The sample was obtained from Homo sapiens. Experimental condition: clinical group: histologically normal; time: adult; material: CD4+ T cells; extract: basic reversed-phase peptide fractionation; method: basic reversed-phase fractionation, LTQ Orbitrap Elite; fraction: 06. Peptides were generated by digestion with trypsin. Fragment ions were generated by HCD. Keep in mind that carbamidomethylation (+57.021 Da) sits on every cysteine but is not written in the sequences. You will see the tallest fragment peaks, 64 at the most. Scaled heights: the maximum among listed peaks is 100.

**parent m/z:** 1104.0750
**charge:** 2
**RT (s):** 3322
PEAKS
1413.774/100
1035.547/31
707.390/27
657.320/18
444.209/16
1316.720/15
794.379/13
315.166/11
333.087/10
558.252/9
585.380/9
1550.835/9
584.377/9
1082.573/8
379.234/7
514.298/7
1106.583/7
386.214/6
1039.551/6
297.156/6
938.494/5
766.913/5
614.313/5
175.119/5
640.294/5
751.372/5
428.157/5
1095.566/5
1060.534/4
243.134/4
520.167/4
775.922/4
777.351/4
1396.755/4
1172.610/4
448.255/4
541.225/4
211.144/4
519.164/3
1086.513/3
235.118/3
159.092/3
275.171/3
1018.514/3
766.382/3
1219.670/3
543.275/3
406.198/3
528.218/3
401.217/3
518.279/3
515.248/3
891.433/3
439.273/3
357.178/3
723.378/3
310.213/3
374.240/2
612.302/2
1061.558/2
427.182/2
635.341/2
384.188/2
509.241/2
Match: [Carbamyl]-ASLENVHPPIAPPPTEIPER
How sure: confident, 99%
Modifications: carbamylation on the N-terminus | Chemical formula: C98H155N27O31 | Calculated monoisotopic mass: 2206.1382 Da | Bonds covered: 13 of 19 | Source protein: E3 ubiquitin-protein ligase Hakai (CBLL1, Q75N03) | Neutral mass: 2206.135 Da
Peaks accounted for:
175.12	y1
401.22	y3
514.30	y4
938.49	y8
1035.55	y9
1106.58	y10
1219.67	y11
1316.72	y12
1413.77	y13
707.39	y13++
1550.84	y14
775.92	y14++
315.17	b3
444.21	b4
558.25	b5
657.32	b6
794.38	b7
891.43	b8
1172.61	b11
384.19	y3-NH3
1018.51	y9-NH3
1396.76	y13-NH3
766.91	y14-H2O++
297.16	b3-H2O
541.23	b5-NH3
640.29	b6-NH3
777.35	b7-NH3
723.38	b14-H2O++
766.38	a7
1095.57	p-NH3++
211.14	internal PI
235.12	internal HP
243.13	internal LE
357.18	internal LEN
379.23	internal PPIA
635.34	internal PPPTEI